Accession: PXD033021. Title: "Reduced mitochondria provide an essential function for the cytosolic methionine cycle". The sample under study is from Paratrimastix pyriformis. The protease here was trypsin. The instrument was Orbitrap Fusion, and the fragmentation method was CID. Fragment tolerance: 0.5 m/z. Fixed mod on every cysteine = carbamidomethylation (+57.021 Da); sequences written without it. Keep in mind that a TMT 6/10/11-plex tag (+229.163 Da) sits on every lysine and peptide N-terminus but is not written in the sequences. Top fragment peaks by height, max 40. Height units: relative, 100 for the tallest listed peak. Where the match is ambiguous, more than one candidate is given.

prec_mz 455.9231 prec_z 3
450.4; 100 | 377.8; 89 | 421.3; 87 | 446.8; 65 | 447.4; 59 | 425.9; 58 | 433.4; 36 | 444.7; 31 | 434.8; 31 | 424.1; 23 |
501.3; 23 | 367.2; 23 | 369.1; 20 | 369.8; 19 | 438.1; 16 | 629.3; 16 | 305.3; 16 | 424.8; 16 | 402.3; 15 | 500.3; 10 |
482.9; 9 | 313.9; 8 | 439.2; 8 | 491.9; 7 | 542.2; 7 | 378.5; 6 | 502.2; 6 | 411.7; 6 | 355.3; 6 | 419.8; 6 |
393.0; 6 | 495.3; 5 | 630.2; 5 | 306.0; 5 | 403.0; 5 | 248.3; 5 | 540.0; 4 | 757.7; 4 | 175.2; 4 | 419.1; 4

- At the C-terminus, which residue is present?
  Arginine (R)

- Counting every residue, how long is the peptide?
  9 residues in total.

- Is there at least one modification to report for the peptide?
  None to report.

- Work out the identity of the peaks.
    175.2 y1
  402.3 y3
  501.3 y4
  629.3 y5
  500.3 y8^2
  367.2 b1
  495.3 b2
  248.3 b2^2
  305.3 b3^2
  369.1 b4^2
  433.4 b5^2
  482.9 b6^2
  540.0 b7^2
  424.1 b5-H2O^2
  502.2 y4 iso1
  630.2 y5 iso1

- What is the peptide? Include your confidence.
  1. HQNQQVNIR [very strong]